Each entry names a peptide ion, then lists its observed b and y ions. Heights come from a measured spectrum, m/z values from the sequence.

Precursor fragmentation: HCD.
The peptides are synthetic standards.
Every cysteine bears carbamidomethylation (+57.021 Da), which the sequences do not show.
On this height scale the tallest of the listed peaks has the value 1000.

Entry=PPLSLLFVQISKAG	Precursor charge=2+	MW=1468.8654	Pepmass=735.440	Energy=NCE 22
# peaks
275.1714:128 [y3]
362.2034:121 [y4]
508.3130:41 [b5]
603.3461:87 [y6]
621.3970:87 [b6]
662.4054:113 [b12²⁺]
686.9136:96 [y13²⁺]
697.9240:1000 [b13²⁺]
768.4655:49 [b7]
849.4828:42 [y8]
867.5339:111 [b8]
962.5670:39 [y9]
995.5924:135 [b9]
1108.6765:239 [b10]
1195.7085:281 [b11]

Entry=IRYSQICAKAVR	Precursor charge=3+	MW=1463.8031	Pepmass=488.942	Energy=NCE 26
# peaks
175.1190:134 [y1]
237.1634:103 [y4²⁺]
270.1924:61 [b2]
272.6819:117 [y5²⁺]
274.1874:50 [y2]
324.6768:216 [b5²⁺]
345.2245:382 [y3]
352.6972:332 [y6²⁺]
381.2189:93 [b6²⁺]
409.2393:186 [y7²⁺]
461.2342:71 [b7²⁺]
473.3195:447 [y4]
496.7527:30 [b8²⁺]
516.7845:56 [y9²⁺]
520.2878:88 [b4]
544.3566:809 [y5]
596.3188:71 [b10²⁺]
598.3162:319 [y10²⁺]
645.8530:87 [b11²⁺]
648.3464:1000 [b5]
704.3872:924 [y6]
761.4304:522 [b6]
817.4713:110 [y7]
992.4982:131 [b8]

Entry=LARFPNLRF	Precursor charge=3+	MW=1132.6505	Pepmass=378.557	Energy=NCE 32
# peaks
166.0863:331 [y1]
171.1184:5 [b3²⁺]
185.1284:11 [b2]
244.6526:8 [b4²⁺]
293.1790:9 [b5²⁺]
322.1874:45 [y2]
323.6872:22 [y5²⁺]
341.2296:121 [b3]
397.2214:12 [y6²⁺]
435.2714:98 [y3]
475.2720:133 [y7²⁺]
488.2980:110 [b4]
510.7905:1000 [y8²⁺]
549.3143:113 [y4]
646.3671:170 [y5]
699.3937:49 [b6]
793.4355:109 [y6]

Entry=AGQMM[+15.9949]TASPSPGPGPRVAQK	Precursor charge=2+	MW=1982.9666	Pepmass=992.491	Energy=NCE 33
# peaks
129.0659:24 [b2]
257.1244:261 [b3]
275.1714:24 [y2]
346.2085:44 [y3]
388.1649:49 [b4]
535.2003:47 [b5]
595.8356:35 [y12²⁺]
698.4308:41 [y6]
707.2851:44 [b7]
725.3940:32 [y15²⁺]
794.3171:42 [b8]
798.9117:49 [y16²⁺]
852.5050:135 [y8]
864.4320:86 [y17²⁺]
956.9720:27 [y19²⁺]
1006.5792:479 [y10]
1093.6113:74 [y11]
1190.6641:1000 [y12]
1277.6960:594 [y13]
1348.7332:263 [y14]
1596.8163:42 [y16]